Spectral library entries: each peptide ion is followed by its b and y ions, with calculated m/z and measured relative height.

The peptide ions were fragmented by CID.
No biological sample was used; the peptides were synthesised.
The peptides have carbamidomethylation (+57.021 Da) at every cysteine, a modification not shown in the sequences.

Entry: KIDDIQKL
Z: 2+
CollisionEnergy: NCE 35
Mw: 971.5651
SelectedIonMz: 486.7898
masses: [242.19, 251.17, 260.20, 293.17, 357.20, 357.21, 366.20, 388.26, 421.24, 422.74, 472.24, 501.34, 585.32, 616.37, 713.38, 731.39, 841.48, 844.48]
heights: [307, 20, 539, 7, 277, 277, 13, 85, 451, 125, 531, 315, 307, 308, 808, 627, 356, 999]
assignment: ["b2", "y4^2+", "y2", "b5^2+", "b6^2+", "b3", "y6^2+", "y3", "b7^2+", "y7^2+", "b4", "y4", "b5", "y5", "b6", "y6", "b7", "y7"]

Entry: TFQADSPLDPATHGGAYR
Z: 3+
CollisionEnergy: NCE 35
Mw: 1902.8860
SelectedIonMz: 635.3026
masses: [205.11, 249.12, 262.13, 330.66, 338.18, 377.18, 381.19, 409.22, 448.22, 465.23, 466.24, 522.75, 523.26, 563.25, 579.29, 627.81, 650.28, 671.33, 691.32, 719.83, 728.84, 747.33, 748.34, 761.37, 764.36, 783.86, 828.39, 832.41, 860.41, 865.39, 901.93, 929.46, 975.44, 1044.49, 1143.53]
heights: [5, 97, 10, 25, 17, 66, 13, 43, 84, 440, 49, 92, 92, 81, 143, 458, 54, 442, 14, 61, 555, 19, 14, 25, 922, 45, 999, 17, 48, 14, 9, 69, 76, 9, 1]
assignment: ["y3^2+", "b2", "y5^2+", "y6^2+", "y2", "b3", "y7^2+", "y3", "b4", "y9^2+", "y4", "y10^2+", "y5", "b5", "y11^2+", "y12^2+", "b6", "y13^2+", "b13^2+", "b14^2+", "y14^2+", "b7", "b15^2+", "y7", "y15^2+", "b16^2+", "y16^2+", "y8", "b8", "b17^2+", "y17^2+", "y9", "b9", "y10", "b11"]

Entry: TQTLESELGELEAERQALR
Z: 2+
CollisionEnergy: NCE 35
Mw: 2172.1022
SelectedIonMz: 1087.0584
masses: [331.16, 359.24, 444.25, 487.30, 543.31, 573.29, 636.34, 643.40, 660.32, 692.88, 757.40, 772.44, 789.36, 800.92, 843.48, 865.44, 902.45, 907.94, 959.47, 972.51, 972.52, 1000.00, 1036.53, 1085.61, 1088.51, 1201.59, 1214.65, 1271.67, 1330.64, 1384.75, 1401.67, 1513.80, 1530.72, 1600.83, 1686.82, 1729.87, 1814.88, 1842.96, 1885.91, 1944.00, 1999.00]
heights: [23, 27, 11, 191, 70, 26, 65, 258, 15, 220, 78, 54, 30, 999, 362, 44, 39, 14, 21, 243, 243, 7, 27, 1, 6, 21, 16, 56, 29, 74, 9, 25, 20, 17, 57, 3, 29, 9, 23, 3, 116]
assignment: ["b3", "y3", "b4", "y4", "y9^2+", "b5", "y11^2+", "y5", "b6", "y12^2+", "y13^2+", "y6", "b7", "y14^2+", "y7", "y15^2+", "b8", "b16^2+", "b9", "y17^2+", "y8", "b18^2+", "y18^2+", "y9", "b10", "b11", "y10", "y11", "b12", "y12", "b13", "y13", "b14", "y14", "b15", "y15", "b16", "y16", "b17", "y17", "b18"]

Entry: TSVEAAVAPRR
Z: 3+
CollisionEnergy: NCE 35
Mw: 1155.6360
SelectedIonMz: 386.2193
masses: [166.11, 175.12, 189.09, 214.64, 250.16, 288.16, 299.69, 331.22, 335.21, 370.73, 417.20, 428.27, 435.25, 484.79, 488.24, 491.77, 499.31, 528.30, 559.27, 598.38, 658.34, 669.42, 729.38, 740.45, 869.50]
heights: [1, 11, 102, 5, 8, 16, 7, 1, 25, 75, 10, 5, 370, 999, 6, 4, 16, 144, 17, 1, 2, 1, 1, 1, 1]
assignment: ["y2^2+", "y1", "b2", "y3^2+", "y4^2+", "b3", "y5^2+", "y2", "y6^2+", "y7^2+", "b4", "y3", "y8^2+", "y9^2+", "b5", "b10^2+", "y4", "y10^2+", "b6", "y5", "b7", "y6", "b8", "y7", "y8"]

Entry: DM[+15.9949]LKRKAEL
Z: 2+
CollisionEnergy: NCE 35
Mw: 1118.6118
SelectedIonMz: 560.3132
masses: [261.14, 263.07, 308.69, 332.18, 372.74, 376.15, 394.73, 429.28, 430.24, 460.28, 494.77, 502.80, 504.25, 616.38, 660.35, 744.47, 788.44, 857.56, 859.48, 988.52]
heights: [13, 80, 4, 30, 33, 36, 84, 149, 107, 78, 480, 999, 763, 144, 39, 103, 52, 103, 67, 3]
assignment: ["y2", "b2", "y5^2+", "y3", "y6^2+", "b3", "b6^2+", "y7^2+", "b7^2+", "y4", "b8^2+", "y8^2+", "b4", "y5", "b5", "y6", "b6", "y7", "b7", "b8"]

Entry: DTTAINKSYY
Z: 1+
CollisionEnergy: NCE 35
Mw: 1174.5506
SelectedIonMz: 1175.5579
masses: [345.14, 389.17, 432.18, 502.25, 560.27, 616.29, 674.31, 744.39, 787.40, 831.42, 858.44, 959.48, 994.48, 1060.53]
heights: [10, 137, 8, 273, 274, 155, 477, 152, 149, 999, 110, 333, 863, 389]
assignment: ["y2", "b4", "y3", "b5", "y4", "b6", "y5", "b7", "y6", "b8", "y7", "y8", "b9", "y9"]

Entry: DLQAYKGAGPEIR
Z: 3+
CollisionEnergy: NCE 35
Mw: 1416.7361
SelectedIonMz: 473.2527
masses: [175.12, 209.13, 229.12, 257.65, 286.16, 288.20, 321.68, 350.19, 357.18, 360.19, 388.70, 414.24, 417.25, 424.22, 428.21, 452.73, 495.77, 501.26, 514.30, 531.29, 565.78, 571.32, 591.28, 595.32, 622.32, 642.36, 651.86, 699.38, 719.37, 776.39, 827.47, 847.43, 904.45, 990.54, 1001.51, 1061.57, 1130.55]
heights: [8, 1, 103, 62, 48, 24, 4, 10, 65, 16, 8, 39, 36, 27, 58, 33, 134, 3, 66, 473, 11, 65, 21, 999, 3, 4, 3, 28, 8, 15, 1, 17, 15, 1, 1, 1, 1]
assignment: ["y1", "y3^2+", "b2", "y4^2+", "y5^2+", "y2", "y6^2+", "y7^2+", "b3", "b6^2+", "b7^2+", "y8^2+", "y3", "b8^2+", "b4", "b9^2+", "y9^2+", "b10^2+", "y4", "y10^2+", "b11^2+", "y5", "b5", "y11^2+", "b12^2+", "y6", "y12^2+", "y7", "b6", "b7", "y8", "b8", "b9", "y9", "b10", "y10", "b11"]

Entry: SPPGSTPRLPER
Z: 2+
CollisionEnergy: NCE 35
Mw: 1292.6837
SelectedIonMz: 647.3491
masses: [185.09, 282.14, 304.16, 339.17, 384.23, 401.21, 426.20, 434.75, 447.25, 478.27, 506.78, 514.30, 527.25, 555.31, 603.83, 624.30, 670.40, 767.45, 780.40, 868.50, 893.48, 955.53, 990.54, 1012.55, 1109.61, 1119.58, 1206.66]
heights: [21, 26, 18, 31, 71, 190, 13, 56, 19, 47, 24, 190, 47, 757, 271, 154, 12, 116, 145, 41, 149, 12, 13, 148, 220, 999, 1]
assignment: ["b2", "b3", "y2", "b4", "y6^2+", "y3", "b5", "y7^2+", "b9^2+", "y8^2+", "y9^2+", "y4", "b6", "y10^2+", "y11^2+", "b7", "y5", "y6", "b8", "y7", "b9", "y8", "b10", "y9", "y10", "b11", "y11"]

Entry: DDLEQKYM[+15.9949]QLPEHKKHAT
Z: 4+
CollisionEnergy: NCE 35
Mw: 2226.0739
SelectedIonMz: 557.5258
masses: [191.10, 195.46, 228.63, 231.06, 241.14, 284.16, 292.68, 328.16, 344.15, 354.20, 361.21, 365.17, 456.26, 473.19, 474.26, 500.25, 520.22, 530.80, 542.95, 584.25, 584.35, 585.64, 591.28, 594.83, 601.25, 633.98, 640.79, 668.35, 679.67, 689.32, 703.35, 704.69, 721.41, 729.34, 749.88, 753.84, 813.92, 822.37, 850.45, 877.95, 886.42, 892.40, 942.48, 947.51, 950.47, 1039.44, 1167.50, 1280.58]
heights: [1, 1, 1, 156, 2, 4, 2, 12, 154, 3, 46, 5, 33, 149, 128, 999, 40, 78, 327, 20, 20, 635, 4, 165, 44, 14, 13, 224, 11, 9, 25, 67, 9, 18, 53, 5, 14, 1, 1, 4, 2, 8, 1, 10, 1, 1, 1, 2]
assignment: ["y2", "y5^3+", "y4^2+", "b2", "y6^3+", "y7^3+", "y5^2+", "y3", "b3", "y9^3+", "y6^2+", "b6^2+", "y4", "b4", "y8^2+", "y12^3+", "b8^2+", "y9^2+", "y13^3+", "b9^2+", "y5", "y14^3+", "b14^3+", "y10^2+", "b5", "b15^3+", "b10^2+", "y11^2+", "b16^3+", "b11^2+", "b17^3+", "y17^3+", "y6", "b6", "y12^2+", "b12^2+", "y13^2+", "b13^2+", "y7", "y14^2+", "b14^2+", "b7", "y15^2+", "y8", "b15^2+", "b8", "b9", "b10"]

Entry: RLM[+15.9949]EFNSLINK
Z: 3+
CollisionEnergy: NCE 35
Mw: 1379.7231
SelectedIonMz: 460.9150
masses: [147.11, 209.12, 244.17, 261.16, 270.19, 273.64, 287.68, 344.70, 347.17, 374.24, 404.19, 417.23, 418.24, 447.71, 487.32, 504.25, 546.27, 556.28, 560.79, 574.36, 612.82, 617.82, 688.40, 693.34, 807.38, 835.47, 894.41, 964.51]
heights: [169, 27, 110, 342, 65, 115, 69, 147, 567, 891, 905, 282, 206, 875, 611, 778, 999, 135, 185, 840, 86, 142, 881, 215, 146, 26, 58, 9]
assignment: ["y1", "b3^2+", "y4^2+", "y2", "b2", "b4^2+", "y5^2+", "y6^2+", "b5^2+", "y3", "b6^2+", "b3", "y7^2+", "b7^2+", "y4", "b8^2+", "b4", "y9^2+", "b9^2+", "y5", "y10^2+", "b10^2+", "y6", "b5", "b6", "y7", "b7", "y8"]

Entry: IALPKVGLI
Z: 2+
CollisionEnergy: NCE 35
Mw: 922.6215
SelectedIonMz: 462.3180
masses: [132.10, 185.13, 245.19, 262.18, 265.19, 298.21, 302.21, 313.72, 340.23, 370.26, 395.27, 396.77, 401.28, 405.78, 523.36, 529.37, 622.43, 626.42, 679.45, 739.51, 792.53, 810.54]
heights: [3, 277, 3, 1, 1, 275, 3, 26, 4, 532, 6, 20, 4, 3, 2, 17, 8, 999, 4, 355, 60, 48]
assignment: ["y1", "b2", "y2", "b5^2+", "y5^2+", "b3", "y3", "y6^2+", "b7^2+", "y7^2+", "b4", "b8^2+", "y4", "y8^2+", "b5", "y5", "b6", "y6", "b7", "y7", "b8", "y8"]

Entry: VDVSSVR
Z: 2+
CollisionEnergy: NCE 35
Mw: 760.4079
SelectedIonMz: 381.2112
masses: [175.12, 215.10, 274.16, 274.19, 314.17, 331.68, 361.22, 401.20, 448.25, 488.24, 547.32, 587.30, 662.35]
heights: [15, 528, 93, 93, 230, 5, 167, 46, 577, 11, 999, 7, 144]
assignment: ["y1", "b2", "y5^2+", "y2", "b3", "y6^2+", "y3", "b4", "y4", "b5", "y5", "b6", "y6"]